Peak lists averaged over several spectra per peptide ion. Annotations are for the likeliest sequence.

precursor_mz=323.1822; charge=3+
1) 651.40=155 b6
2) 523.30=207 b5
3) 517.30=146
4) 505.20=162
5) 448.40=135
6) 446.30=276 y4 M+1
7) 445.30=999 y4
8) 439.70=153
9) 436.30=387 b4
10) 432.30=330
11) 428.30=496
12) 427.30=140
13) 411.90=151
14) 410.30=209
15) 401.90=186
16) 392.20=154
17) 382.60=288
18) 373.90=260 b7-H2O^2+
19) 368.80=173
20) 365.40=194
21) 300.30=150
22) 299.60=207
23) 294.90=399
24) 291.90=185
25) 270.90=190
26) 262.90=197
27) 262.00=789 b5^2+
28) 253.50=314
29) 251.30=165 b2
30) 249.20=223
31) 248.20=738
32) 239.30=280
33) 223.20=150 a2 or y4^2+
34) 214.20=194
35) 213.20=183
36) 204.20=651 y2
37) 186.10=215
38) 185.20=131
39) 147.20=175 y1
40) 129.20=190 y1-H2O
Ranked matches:
1. LHNASQLGK (99%)
Calculated mass: 966.5247 Da
Cleavages seen: 6 of 8
From protein: L-cystine transporter TcyP (tcyP, P77529)
Protein's organism: Escherichia coli

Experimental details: The sample analysed here came from Escherichia coli. The fragments were produced by CID. The fragment scans are low resolution (about ±0.5 m/z).